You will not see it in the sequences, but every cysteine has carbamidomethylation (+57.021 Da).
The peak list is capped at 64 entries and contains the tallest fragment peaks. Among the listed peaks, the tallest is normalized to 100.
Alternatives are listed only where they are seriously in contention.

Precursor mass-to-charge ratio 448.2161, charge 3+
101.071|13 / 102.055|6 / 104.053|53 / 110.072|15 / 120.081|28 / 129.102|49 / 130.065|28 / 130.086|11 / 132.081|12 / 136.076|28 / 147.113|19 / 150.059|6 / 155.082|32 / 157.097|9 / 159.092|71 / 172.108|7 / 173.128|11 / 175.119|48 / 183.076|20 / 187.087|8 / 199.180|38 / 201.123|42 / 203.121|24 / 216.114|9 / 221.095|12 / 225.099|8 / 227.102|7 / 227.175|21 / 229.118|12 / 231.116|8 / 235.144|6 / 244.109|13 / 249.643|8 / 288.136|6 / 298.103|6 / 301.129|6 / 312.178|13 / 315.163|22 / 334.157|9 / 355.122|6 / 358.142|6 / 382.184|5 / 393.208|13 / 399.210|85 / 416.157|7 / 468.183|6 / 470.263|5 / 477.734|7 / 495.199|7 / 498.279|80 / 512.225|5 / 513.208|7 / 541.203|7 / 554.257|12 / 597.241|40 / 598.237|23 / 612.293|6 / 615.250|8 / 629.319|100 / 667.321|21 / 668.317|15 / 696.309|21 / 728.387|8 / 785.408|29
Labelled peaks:
| m/z | ion |
|---|---|
| 175.119 | y1 |
| 312.178 | y2 |
| 399.210 | y3 |
| 498.279 | y4 |
| 249.643 | y4^2 |
| 629.319 | y5 |
| 315.163 | y5^2 |
| 728.387 | y6 |
| 785.408 | y7 |
| 393.208 | y7^2 |
| 615.250 | b6 |
| 382.184 | y3-NH3 |
| 612.293 | y5-NH3 |
| 477.734 | y8-NH3^2 |
| 183.076 | b2-NH3 |
| 298.103 | b3-NH3 |
| 355.122 | b4-NH3 |
| 541.203 | b5-NH3 |
| 597.241 | b6-H2O |
| 696.309 | b7-H2O |
| 101.071 | a1 |
| 172.108 | a2 |
| 129.102 | int GV-CO |
| 157.097 | int GV |
| 203.121 | int VM-CO |
| 216.114 | int GW-CO |
| 225.099 | int SH |
| 231.116 | int VM |
| 244.109 | int GW |
| 288.136 | int GVM |
| 301.129 | int GWG |
| 416.157 | int N(+0.98)GWG |
| 104.053 | imm(M) |
| 110.072 | imm(H) |
| 159.092 | imm(W) |
ID: QAN(+0.98)GWGVMVSHR
Reliability: near certain
Other possibilities: none found
Modified residues: deamidation on N3 | Molecular formula: C57H87N19O17S | Precursor error: +1.2 ppm | Share of listed intensity explained: 65% | Cleavages seen: 7 of 11 | Protein: Alpha-enolase (ENO1, P06733) | Protein's organism: Homo sapiens | Order taken from the database: Q1-W5

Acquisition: organism=Homo sapiens. The sample: material: peripheral blood mononuclear cell nuclear extract; treatment: none (nuclear proteome); extract: nuclear extract, FASP digest; method: label-free, SAX fractionation; fraction: SAX pH 8. Acquired with HCD fragmentation.